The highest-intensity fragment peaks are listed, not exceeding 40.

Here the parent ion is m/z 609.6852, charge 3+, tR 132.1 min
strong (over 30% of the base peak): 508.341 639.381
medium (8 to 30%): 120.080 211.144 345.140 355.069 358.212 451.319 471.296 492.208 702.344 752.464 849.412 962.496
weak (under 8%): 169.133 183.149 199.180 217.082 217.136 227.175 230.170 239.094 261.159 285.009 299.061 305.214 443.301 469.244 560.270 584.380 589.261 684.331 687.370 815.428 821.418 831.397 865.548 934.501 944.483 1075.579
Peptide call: TDQFPLFLIIMGK[+304.2071] (confidence 99%)
Calculated mass: 1826.0337 Da
Mass error: +0.1 ppm
Intensity explained: 85%
Bond coverage: 11 of 12
Protein: FAS-associated factor 1 (Faf1, P54731)
Location: 444-456
Taxon: Mus musculus
Residues the ladder does not order: T1-D2
Peak identities: 508.34 -> y2, 639.38 -> y3, 358.21 -> internal-FPL, 451.32 -> y1, 752.46 -> y4, 849.41 -> b7, 471.30 -> internal-PLFL, 962.50 -> b8, 120.08 -> immonium F, 702.34 -> b6, 211.14 -> internal-PL, 345.14 -> b3, 492.21 -> b4, 584.38 -> internal-PLFLI, 944.48 -> b8-18, 831.40 -> b7-18, 305.21 -> tag ion, 183.15 -> internal-PL-28, 261.16 -> internal-LF, 217.08 -> b2, 199.18 -> internal-LI-28, 821.42 -> a7, 865.55 -> y5, 934.50 -> a8, 1075.58 -> b9, 589.26 -> b5, 684.33 -> b6-18, 227.18 -> internal-LI

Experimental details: The sample is from Mus musculus. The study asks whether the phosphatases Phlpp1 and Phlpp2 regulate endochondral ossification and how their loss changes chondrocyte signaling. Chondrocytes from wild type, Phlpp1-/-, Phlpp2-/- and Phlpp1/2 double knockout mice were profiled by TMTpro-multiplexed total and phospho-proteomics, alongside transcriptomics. The sample: material: chondrocytes; extract: total protein (unenriched); fraction: 10. Enzyme used for proteolysis: trypsin. Instrument of acquisition: Orbitrap Fusion Lumos.